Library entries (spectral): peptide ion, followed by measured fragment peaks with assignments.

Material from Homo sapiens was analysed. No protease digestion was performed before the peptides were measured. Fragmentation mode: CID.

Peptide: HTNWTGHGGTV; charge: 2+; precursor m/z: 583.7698
mz 239.114; rel_int 42; ann b2
mz 291.120; rel_int 16
mz 315.166; rel_int 49; ann y4-H2O
mz 394.683; rel_int 21
mz 395.108; rel_int 21
mz 403.689; rel_int 29
mz 408.678; rel_int 19; ann b7-H2O++
mz 413.118; rel_int 46
mz 417.685; rel_int 42; ann b7++
mz 437.189; rel_int 19; ann b8-H2O++
mz 446.203; rel_int 39
mz 446.697; rel_int 23
mz 465.700; rel_int 23; ann b9-H2O++
mz 466.202; rel_int 25; ann b9-H2O++ isotope
mz 470.236; rel_int 23; ann y5
mz 474.707; rel_int 50; ann b9++
mz 480.160; rel_int 16
mz 492.215; rel_int 15
mz 494.222; rel_int 27
mz 498.171; rel_int 285
mz 498.313; rel_int 28
mz 503.222; rel_int 23; ann internal TNWT
mz 507.222; rel_int 80
mz 511.238; rel_int 24; ann a4
mz 516.225; rel_int 130; ann b10-H2O++
mz 525.231; rel_int 155; ann b10++
mz 527.258; rel_int 32; ann y6
mz 527.326; rel_int 11
mz 534.233; rel_int 23
mz 539.233; rel_int 19; ann b4
mz 544.237; rel_int 20
mz 551.763; rel_int 14
mz 552.749; rel_int 37
mz 555.381; rel_int 49
mz 556.754; rel_int 39
mz 565.759; rel_int 207
mz 566.367; rel_int 14
mz 574.765; rel_int 1000; ann precursor-H2O++
mz 622.271; rel_int 18; ann b5-H2O
mz 628.302; rel_int 28; ann y7
mz 679.287; rel_int 18
mz 697.306; rel_int 18; ann b6
mz 768.381; rel_int 12
mz 799.878; rel_int 11
mz 814.380; rel_int 31; ann y8
mz 816.343; rel_int 35
mz 834.364; rel_int 64; ann b7
mz 910.403; rel_int 16
mz 928.428; rel_int 91; ann y9
mz 1029.481; rel_int 42; ann y10
mz 1030.471; rel_int 20
mz 1039.463; rel_int 12
Reliability: near certain, 99%

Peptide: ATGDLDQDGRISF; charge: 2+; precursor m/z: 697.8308
mz 282.612; rel_int 37
mz 298.709; rel_int 36
mz 458.219; rel_int 63; ann b5
mz 470.091; rel_int 37
mz 515.233; rel_int 177; ann b10++
mz 537.225; rel_int 41
mz 550.693; rel_int 38
mz 562.770; rel_int 69; ann b11-H2O++
mz 571.776; rel_int 102; ann b11++
mz 579.326; rel_int 168; ann y5
mz 584.315; rel_int 42
mz 590.380; rel_int 41
mz 601.290; rel_int 66
mz 606.285; rel_int 165; ann b12-H2O++
mz 606.778; rel_int 134; ann b12-NH3++
mz 612.371; rel_int 120
mz 615.292; rel_int 243; ann b12++
mz 618.322; rel_int 42
mz 644.373; rel_int 47
mz 645.898; rel_int 97
mz 646.398; rel_int 149
mz 646.905; rel_int 169
mz 654.906; rel_int 83
mz 655.832; rel_int 63
mz 655.921; rel_int 54
mz 659.911; rel_int 48
mz 665.826; rel_int 83
mz 669.412; rel_int 48
mz 679.406; rel_int 229
mz 680.428; rel_int 392
mz 687.502; rel_int 44
mz 687.939; rel_int 165
mz 688.441; rel_int 624
mz 688.830; rel_int 141; ann precursor-H2O++
mz 688.940; rel_int 1000
mz 689.928; rel_int 151
mz 810.431; rel_int 59
mz 816.335; rel_int 52; ann b8
mz 822.410; rel_int 82; ann y7
mz 825.164; rel_int 67
mz 825.422; rel_int 64
mz 884.021; rel_int 47
mz 937.441; rel_int 131; ann y8
mz 1029.447; rel_int 169; ann b10
mz 1050.520; rel_int 78; ann y9
mz 1142.548; rel_int 168; ann b11
mz 1166.616; rel_int 66
Reliability: near certain, 99%

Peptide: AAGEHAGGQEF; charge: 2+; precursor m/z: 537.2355
mz 186.269; rel_int 23
mz 188.835; rel_int 26
mz 201.694; rel_int 27
mz 206.296; rel_int 26
mz 223.065; rel_int 24
mz 231.111; rel_int 28
mz 259.108; rel_int 25
mz 277.119; rel_int 224; ann y2-H2O
mz 279.133; rel_int 142
mz 295.128; rel_int 67; ann y2
mz 305.079; rel_int 23
mz 330.059; rel_int 28
mz 346.099; rel_int 23
mz 366.166; rel_int 49
mz 368.752; rel_int 25
mz 390.174; rel_int 54; ann b9++
mz 419.175; rel_int 53
mz 431.688; rel_int 25
mz 432.185; rel_int 63
mz 437.177; rel_int 37
mz 438.238; rel_int 34
mz 440.703; rel_int 99
mz 441.197; rel_int 37
mz 441.633; rel_int 23
mz 445.693; rel_int 135; ann b10-H2O++
mz 446.185; rel_int 146; ann b10-NH3++
mz 449.770; rel_int 40
mz 454.696; rel_int 1000; ann b10++
mz 458.845; rel_int 39
mz 459.821; rel_int 45
mz 466.199; rel_int 238; ann b5
mz 470.270; rel_int 26
mz 470.767; rel_int 29
mz 473.778; rel_int 29
mz 475.600; rel_int 27
mz 476.590; rel_int 59
mz 477.832; rel_int 41
mz 479.278; rel_int 43
mz 488.738; rel_int 24
mz 501.715; rel_int 67; ann y10++
mz 505.721; rel_int 42
mz 514.233; rel_int 100
mz 519.277; rel_int 52
mz 519.719; rel_int 57
mz 527.790; rel_int 47
mz 528.228; rel_int 345; ann precursor-H2O++
mz 528.726; rel_int 373; ann precursor-NH3++
mz 529.220; rel_int 71
mz 594.262; rel_int 55; ann b7
mz 622.333; rel_int 78
mz 632.855; rel_int 25
mz 651.283; rel_int 50; ann b8
mz 656.853; rel_int 209
mz 657.345; rel_int 84
mz 660.650; rel_int 41
mz 665.858; rel_int 244
mz 676.862; rel_int 68
mz 766.305; rel_int 37
mz 779.342; rel_int 417; ann b9
mz 792.684; rel_int 28
mz 891.357; rel_int 45; ann b10-NH3
mz 893.752; rel_int 24
mz 908.383; rel_int 400; ann b10
mz 931.385; rel_int 87; ann y9
Reliability: near certain, 99%

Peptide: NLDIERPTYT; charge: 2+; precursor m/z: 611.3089
mz 159.234; rel_int 46
mz 162.395; rel_int 39
mz 169.945; rel_int 39
mz 172.005; rel_int 36
mz 177.264; rel_int 36
mz 200.134; rel_int 164
mz 211.104; rel_int 55; ann b2-NH3
mz 219.311; rel_int 42
mz 228.133; rel_int 221; ann b2
mz 242.023; rel_int 40
mz 283.126; rel_int 96; ann y2
mz 311.454; rel_int 46
mz 343.161; rel_int 238; ann b3
mz 347.941; rel_int 40
mz 350.347; rel_int 48
mz 388.609; rel_int 44
mz 456.245; rel_int 216; ann b4
mz 477.272; rel_int 53
mz 481.230; rel_int 487; ann y4
mz 533.764; rel_int 46
mz 537.777; rel_int 82
mz 538.290; rel_int 43
mz 542.774; rel_int 204; ann b9-H2O++
mz 551.781; rel_int 695; ann b9++
mz 585.288; rel_int 172; ann b5
mz 593.787; rel_int 85
mz 602.304; rel_int 792; ann precursor-H2O++
mz 637.331; rel_int 336; ann y5
mz 638.327; rel_int 62
mz 643.550; rel_int 62
mz 741.390; rel_int 489; ann b6
mz 742.383; rel_int 141
mz 766.372; rel_int 626; ann y6
mz 788.520; rel_int 47
mz 793.967; rel_int 52
mz 879.463; rel_int 300; ann y7
mz 880.440; rel_int 103
mz 939.483; rel_int 149; ann b8
mz 994.485; rel_int 1000; ann y8
mz 1055.106; rel_int 51
mz 1102.545; rel_int 73; ann b9
mz 1127.180; rel_int 67
Reliability: near certain, 99%